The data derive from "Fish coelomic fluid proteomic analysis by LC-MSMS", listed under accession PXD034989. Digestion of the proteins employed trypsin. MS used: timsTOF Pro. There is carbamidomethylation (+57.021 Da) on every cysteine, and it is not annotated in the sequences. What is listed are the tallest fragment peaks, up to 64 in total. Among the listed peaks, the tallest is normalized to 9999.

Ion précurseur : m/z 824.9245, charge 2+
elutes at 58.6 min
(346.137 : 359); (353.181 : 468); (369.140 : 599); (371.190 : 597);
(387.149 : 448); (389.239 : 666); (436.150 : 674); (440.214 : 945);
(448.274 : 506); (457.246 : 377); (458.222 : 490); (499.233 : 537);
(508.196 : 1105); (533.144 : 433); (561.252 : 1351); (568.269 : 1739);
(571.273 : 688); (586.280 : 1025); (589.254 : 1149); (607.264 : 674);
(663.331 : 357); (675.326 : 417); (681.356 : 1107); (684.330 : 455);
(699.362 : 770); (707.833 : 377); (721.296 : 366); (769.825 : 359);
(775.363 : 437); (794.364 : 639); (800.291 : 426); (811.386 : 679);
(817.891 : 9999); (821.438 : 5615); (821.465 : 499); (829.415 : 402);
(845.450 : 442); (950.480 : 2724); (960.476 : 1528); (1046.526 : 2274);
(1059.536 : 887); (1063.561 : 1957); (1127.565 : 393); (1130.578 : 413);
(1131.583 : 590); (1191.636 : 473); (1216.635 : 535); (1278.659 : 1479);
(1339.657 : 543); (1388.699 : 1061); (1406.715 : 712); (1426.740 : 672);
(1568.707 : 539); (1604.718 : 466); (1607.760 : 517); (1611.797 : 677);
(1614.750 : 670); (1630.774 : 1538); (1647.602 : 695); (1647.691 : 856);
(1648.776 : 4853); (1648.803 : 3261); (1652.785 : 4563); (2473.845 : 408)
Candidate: ELQSQLEPYTAEIK [0.99]
PTMs: none | Precursor mass error: -0.7 ppm | Explained intensity: 34% | Cleavages seen: 7 of 13 | Residues the ladder does not order: E1-L2, P8-A11, E12-K14
Fragment matches: 821.438 (y7), 950.480 (y8), 1046.526 (y9-NH3), 1063.561 (y9), 568.269 (b5-H2O), 1278.659 (y11), 681.356 (b6-H2O), 1388.699 (y12-H2O), 586.280 (b5), 440.214 (b4-H2O), 699.362 (b6), 1406.715 (y12), 811.386 (b7-NH3), 389.239 (y3), 371.190 (b3), 458.222 (b4), 1191.636 (y10), 353.181 (b3-H2O)